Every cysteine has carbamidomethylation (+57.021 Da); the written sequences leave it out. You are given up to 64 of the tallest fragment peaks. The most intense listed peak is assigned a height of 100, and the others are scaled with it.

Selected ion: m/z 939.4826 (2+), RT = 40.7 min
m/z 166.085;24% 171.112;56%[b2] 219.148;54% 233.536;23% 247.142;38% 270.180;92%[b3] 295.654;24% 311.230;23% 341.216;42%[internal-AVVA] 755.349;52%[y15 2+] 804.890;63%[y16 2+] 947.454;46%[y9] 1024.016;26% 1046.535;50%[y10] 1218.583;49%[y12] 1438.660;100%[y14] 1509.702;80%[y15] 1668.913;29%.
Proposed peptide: VAVVAGYGDVGKGCADALR, 90%
Modified residues: only the fixed ones; Molecular formula: C80H132N24O26S; Calculated monoisotopic mass: 1876.9465 Da; Error: +2.2 ppm; Intensity explained: 72%; Backbone bonds with an ion: 7 of 18; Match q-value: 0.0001; Order not fixed by the main ion series: V1-A2, G6-Y7, G8-D9, G11-R19

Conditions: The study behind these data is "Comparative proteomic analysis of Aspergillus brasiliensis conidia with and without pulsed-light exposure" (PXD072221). Sample: Aspergillus brasiliensis CBS 101740. Recorded for this sample: strain: CBS 101740; material: conidia; treatment: untreated control; dose: 0 J/cm2. The protease here was trypsin. Mass spectrometer: Q Exactive HF.